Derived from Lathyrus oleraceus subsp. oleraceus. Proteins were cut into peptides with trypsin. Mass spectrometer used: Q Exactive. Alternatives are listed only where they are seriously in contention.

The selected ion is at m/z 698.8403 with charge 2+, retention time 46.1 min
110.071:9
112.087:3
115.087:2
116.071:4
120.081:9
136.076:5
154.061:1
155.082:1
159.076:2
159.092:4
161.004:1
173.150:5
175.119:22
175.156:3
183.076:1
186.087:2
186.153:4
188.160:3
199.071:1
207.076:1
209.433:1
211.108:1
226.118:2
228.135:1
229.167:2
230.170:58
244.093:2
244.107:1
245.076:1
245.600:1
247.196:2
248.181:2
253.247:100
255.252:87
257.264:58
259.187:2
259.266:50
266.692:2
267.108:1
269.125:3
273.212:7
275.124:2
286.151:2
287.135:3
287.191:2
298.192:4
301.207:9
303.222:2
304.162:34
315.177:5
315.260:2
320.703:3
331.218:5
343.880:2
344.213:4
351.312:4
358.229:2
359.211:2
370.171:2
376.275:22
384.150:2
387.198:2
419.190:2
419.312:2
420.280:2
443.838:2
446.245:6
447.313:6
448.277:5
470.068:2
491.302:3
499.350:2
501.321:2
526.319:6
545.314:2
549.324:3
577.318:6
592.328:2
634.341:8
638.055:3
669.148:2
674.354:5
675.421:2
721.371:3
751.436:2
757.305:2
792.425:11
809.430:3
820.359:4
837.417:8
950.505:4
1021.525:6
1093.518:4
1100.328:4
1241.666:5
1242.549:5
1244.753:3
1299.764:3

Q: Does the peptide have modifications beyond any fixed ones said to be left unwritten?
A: Yes, specifically a TMT 6/10/11-plex tag on the N-terminus.

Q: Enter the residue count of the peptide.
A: 10 residues in total.

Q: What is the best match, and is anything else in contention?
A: [TMT6plex]-AFEGWGTDER
P(correct): 0.99
Competing matches: none in contention

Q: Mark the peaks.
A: 112.087 = immonium R-NH3; 120.081 = immonium F; 159.092 = immonium W; 175.119 = y1; 230.170 = intact tag; 273.212 = a1; 286.151 = y2-H2O; 287.135 = y2-NH3; 301.207 = b1; 304.162 = y2; 419.190 = y3; 420.280 = a2; 448.277 = b2; 549.324 = a3; 577.318 = b3; 634.341 = b4; 820.359 = y7; 1093.518 = b8
Probably co-isolated: [TMT6plex]-ESVEYLAK[TMT6plex] (2+, m/z 698.91): 376.275 = y1; 446.245 = b2; 447.313 = y2; 545.314 = b3; 674.354 = b4; 837.417 = b5; 950.505 = b6